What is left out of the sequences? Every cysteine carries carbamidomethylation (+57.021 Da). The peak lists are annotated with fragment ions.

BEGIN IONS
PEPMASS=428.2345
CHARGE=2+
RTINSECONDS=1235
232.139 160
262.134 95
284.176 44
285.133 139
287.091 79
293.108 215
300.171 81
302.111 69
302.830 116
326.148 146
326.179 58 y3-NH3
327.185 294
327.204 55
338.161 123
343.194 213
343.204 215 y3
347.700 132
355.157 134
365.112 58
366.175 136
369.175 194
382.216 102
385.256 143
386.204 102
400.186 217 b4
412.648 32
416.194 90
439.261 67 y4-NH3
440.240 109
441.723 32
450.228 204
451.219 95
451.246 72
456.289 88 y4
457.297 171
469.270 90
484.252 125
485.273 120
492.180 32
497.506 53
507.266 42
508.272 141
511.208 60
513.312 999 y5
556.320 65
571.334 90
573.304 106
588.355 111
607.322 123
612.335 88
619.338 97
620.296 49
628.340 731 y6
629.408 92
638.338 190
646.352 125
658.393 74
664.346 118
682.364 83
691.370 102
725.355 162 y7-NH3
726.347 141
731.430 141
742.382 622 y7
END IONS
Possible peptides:
* LNDGLPAR	99%
Theoretical neutral mass: 854.4610 Da
Precursor mass error: -7.7 ppm
Backbone bonds with an ion: 5 of 7
Species: Caulobacter vibrioides
Termini: one end was not made by the enzyme

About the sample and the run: Sample: Caulobacter vibrioides NA1000. Sample details: strain: NA1000; medium: PYE. Protease for the digest: trypsin. The mass spectrometer used for acquisition was timsTOF Pro.